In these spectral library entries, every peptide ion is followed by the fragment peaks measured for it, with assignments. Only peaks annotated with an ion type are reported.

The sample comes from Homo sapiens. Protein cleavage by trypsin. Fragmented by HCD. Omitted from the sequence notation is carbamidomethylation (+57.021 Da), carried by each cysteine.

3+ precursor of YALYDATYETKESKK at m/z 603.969
102.056 9 imm E
129.103 56 y1-H2O+
130.087 11 y1-NH3+
136.076 100 imm Y
147.113 15 y1+
155.082 6 int(AT-H2O)
157.134 8 int(AL-CO)
159.077 6 int(DA-CO)
173.092 4 int(AT)
185.129 4 int(AL)
187.072 4 int(DA)
207.113 35 a2+
230.150 4 int(TK)
235.108 20 b2+
240.133 6 int(KE-H2O)
251.103 3 int(YD-CO)
258.146 7 int(KE)
279.098 8 int(YD)
350.136 3 int(YDA)
362.241 3 y3+
392.182 4 int(LYD)
650.324 3 y11++
720.425 5 y6+
731.855 3 y12++
732.353 4 y12++ 13C
849.470 6 y7+
1012.535 6 y8+
1113.577 5 y9+
1184.613 3 y10+
1299.636 3 y11+
Reliability: near certain, 99%

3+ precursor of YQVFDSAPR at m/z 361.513
112.087 2 imm R-NH3
120.081 43 imm F
131.081 6 int(SA-CO)
136.075 40 imm Y
136.590 10 y2++
158.092 6 y1-NH3+
159.076 2 int(SA)
175.119 49 y1+
200.139 2 int(QV-CO)
228.135 2 int(QV)
254.161 4 y2-H2O+
255.144 19 y2-NH3+
263.102 6 int(FD)
264.133 2 a2+
272.171 100 y2+
275.102 10 b2-NH3+
292.129 77 b2+
343.209 17 y3+
375.205 1 int(QVF)
391.197 34 b3+
430.240 35 y4+
510.273 1 a4+
527.258 7 y5-H2O+
538.263 4 b4+
545.267 6 y5+
653.291 2 b5+
674.324 4 y6-H2O+
Reliability: near certain, 99%

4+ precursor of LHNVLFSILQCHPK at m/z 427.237
120.081 100 imm F
129.103 7 y1-H2O+
147.113 9 y1+
173.128 56 int(SI-CO)
201.123 24 int(SI)
207.113 14 int(FS-CO)
223.155 3 a2+
226.155 7 y2-H2O+
235.108 12 int(FS)
242.150 7 int(LQ)
244.165 28 y2+
251.150 69 b2+
252.109 3 int(HN)
270.101 3 int(CH-CO)
298.095 15 int(CH)
326.646 3 y5-NH3++
347.182 4 b3-H2O+
351.178 3 int(HNV)
365.193 77 b3+
381.221 11 y3+
391.701 17 y6++
402.180 4 int(LQC)
436.266 20 a4+
448.239 11 y7++
464.260 86 b4+
491.758 14 y8++
539.237 8 int(LQCH)
541.255 26 y4+
549.350 3 a5+
565.296 9 y9++
577.344 19 b5+
652.288 19 y5-NH3+
669.311 25 y5+
782.397 65 y6+
895.477 11 y7+
982.515 8 y8+
Reliability: near certain, 99%

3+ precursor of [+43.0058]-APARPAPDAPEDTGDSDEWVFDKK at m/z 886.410
129.102 30 y1-H2O+
130.086 8 y1-NH3+
147.113 14 y1+
159.092 20 imm W
199.108 17 int(PE-CO)
212.103 6 b2+
217.081 7 int(DT)
227.103 24 int(PE)
244.129 12 int(DK)
275.208 38 y2+
284.124 10 int(APD)
325.199 7 int(PAR)
342.129 50 int(PED)
390.235 19 y3+
391.197 9 int(FDK)
396.235 8 int(ARPA)
439.241 16 b4+
443.177 8 int(PEDT)
493.287 10 int(PARPA)
537.304 48 y4+
607.330 24 b6+
615.224 11 int(PEDTGD)
636.371 32 y5+
802.384 13 b8-NH3+
819.410 90 b8+
822.451 24 y6+
873.421 12 b9-NH3+
884.390 15 y15++
890.447 100 b9+
951.492 15 y7+
1066.526 10 y8+
1116.548 9 b11+
1153.550 20 y9+
1231.572 14 b12+
1268.582 13 y10+
1325.601 31 y11+
1426.649 17 y12+
1541.674 18 y13+
1670.714 8 y14+
Reliability: near certain, 99%